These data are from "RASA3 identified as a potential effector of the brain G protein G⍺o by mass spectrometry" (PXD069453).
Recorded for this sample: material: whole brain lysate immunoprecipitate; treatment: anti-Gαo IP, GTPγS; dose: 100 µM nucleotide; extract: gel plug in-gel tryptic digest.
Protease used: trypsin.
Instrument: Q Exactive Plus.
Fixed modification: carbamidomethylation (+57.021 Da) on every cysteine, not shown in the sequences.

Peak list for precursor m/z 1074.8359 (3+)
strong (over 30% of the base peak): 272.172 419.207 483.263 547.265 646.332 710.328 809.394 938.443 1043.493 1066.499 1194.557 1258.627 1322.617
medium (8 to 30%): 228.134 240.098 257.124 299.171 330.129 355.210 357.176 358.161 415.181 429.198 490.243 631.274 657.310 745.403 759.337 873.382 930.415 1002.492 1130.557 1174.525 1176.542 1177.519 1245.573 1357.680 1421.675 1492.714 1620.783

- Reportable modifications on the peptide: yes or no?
  Yes, as follows: oxidation on M27.

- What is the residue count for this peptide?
  Residues: 29.

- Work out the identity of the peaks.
  y2	272.172
y3	419.207
y4	490.243
y5	547.265
y6	710.328
y7	809.394
y8	938.443
y9	1066.499
y10	1194.557
y11	1322.617
y12	1421.675
y13	1492.714
y14	1620.783
b4	415.181
b6	657.310
b8	873.382
b9	930.415
b10	1043.493
b11	1174.525
b12	1245.573
y3-CH4SO	355.210
y6-CH4SO	646.332
y7-CH4SO	745.403
y10-CH4SO	1130.557
y10-H2O	1176.542
y10-NH3	1177.519
y12-CH4SO	1357.680
int(VQ)	228.134
int(QQ)	257.124
int(VQA)	299.171
int(AEE)	330.129
int(EVQ)	357.176
int(EDL)	358.161
int(AEDL)	429.198

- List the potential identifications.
  VAEDLESEGLMAEEVQAVQQQEVYGAM[+15.9949]PR (confident)

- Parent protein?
  Spectrin alpha chain, non-erythrocytic 1 (Sptan1, P16546), residues 1153 to 1181.